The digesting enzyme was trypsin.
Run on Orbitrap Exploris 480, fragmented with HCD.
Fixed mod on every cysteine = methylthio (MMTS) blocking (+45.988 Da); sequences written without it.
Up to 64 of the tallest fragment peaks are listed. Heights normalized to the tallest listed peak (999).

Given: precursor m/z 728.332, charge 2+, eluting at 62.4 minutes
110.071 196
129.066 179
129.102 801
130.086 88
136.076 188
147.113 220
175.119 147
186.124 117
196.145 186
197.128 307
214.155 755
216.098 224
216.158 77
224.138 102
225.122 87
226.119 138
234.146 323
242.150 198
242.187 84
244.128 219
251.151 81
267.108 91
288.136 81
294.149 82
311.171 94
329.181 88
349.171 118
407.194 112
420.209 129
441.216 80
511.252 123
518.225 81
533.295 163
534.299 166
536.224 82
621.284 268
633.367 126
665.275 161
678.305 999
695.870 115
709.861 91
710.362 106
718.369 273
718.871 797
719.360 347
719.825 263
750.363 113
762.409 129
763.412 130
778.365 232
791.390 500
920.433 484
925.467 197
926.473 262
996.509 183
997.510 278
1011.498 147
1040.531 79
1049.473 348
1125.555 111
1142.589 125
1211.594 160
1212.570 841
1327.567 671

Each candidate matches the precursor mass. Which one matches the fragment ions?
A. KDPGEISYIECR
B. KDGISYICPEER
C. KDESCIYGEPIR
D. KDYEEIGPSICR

Choose D, KDYEEIGPSICR. b and y ions matched: 3 for A, 3 for B, 3 for C and 11 for D.

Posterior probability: 0.99
Annotated peaks:
immonium Y 136.076
y1 175.119
b2-H2O 226.119
b2 244.128
b3 407.194
b4-H2O 518.225
y5 621.284
b5 665.275
y6 678.305
precursor-NH3^2 719.825
a6 750.363
b6 778.365
y7 791.390
y8 920.433
y9 1049.473
y11 1327.567